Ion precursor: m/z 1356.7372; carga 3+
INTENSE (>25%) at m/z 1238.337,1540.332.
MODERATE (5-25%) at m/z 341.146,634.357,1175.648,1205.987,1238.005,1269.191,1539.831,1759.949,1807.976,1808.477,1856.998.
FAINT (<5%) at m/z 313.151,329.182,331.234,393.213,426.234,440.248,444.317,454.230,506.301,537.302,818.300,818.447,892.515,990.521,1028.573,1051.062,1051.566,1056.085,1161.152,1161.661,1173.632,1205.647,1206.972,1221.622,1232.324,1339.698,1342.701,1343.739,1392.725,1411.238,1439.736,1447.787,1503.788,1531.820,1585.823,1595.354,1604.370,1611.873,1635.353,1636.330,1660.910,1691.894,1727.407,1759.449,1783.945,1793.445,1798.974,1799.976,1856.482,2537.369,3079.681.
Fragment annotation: 331.234 is y3, 426.234 is a5, 444.317 is y4, 454.230 is b5, 892.515 is y8, 990.521 is b10, 1051.062 is y19++, 1051.566 is y19++ iso1, 1175.648 is b22-H2O++, 1269.191 is y23++, 1342.701 is y24++, 1447.787 is y26++, 1531.820 is b15, 1539.831 is y28++, 1540.332 is y28++ iso1, 1595.354 is y29-NH3++, 1759.449 is y32++, 1759.949 is y32++ iso1, 1798.974 is y33-H2O++, 1807.976 is y33++, 1808.477 is y33++ iso1, 1856.482 is y34++, 1856.998 is y34++ iso1, 2537.369 is y23
Match: GDALPPPTLQPSPLFPPLEFRPVPLPSGEEGEYVLALK (prob. 0.90)
Elemental formula: C192H295N43O54
Mass error: +5.9 ppm
Intensity explained: 38%
Order not fixed by the main ion series: G1-L4, P7-Q10, P11-S12, P13-L14, P16-E19, F20-E30, G31-V34, A36-K38

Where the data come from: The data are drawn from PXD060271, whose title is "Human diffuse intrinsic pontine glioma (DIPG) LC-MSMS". Taxon: Homo sapiens. Sample details: material: cells; extract: anti-Flag immunoprecipitation. The digesting enzyme was trypsin. The measurements used Q Exactive HF as the mass spectrometer and HCD for fragmentation.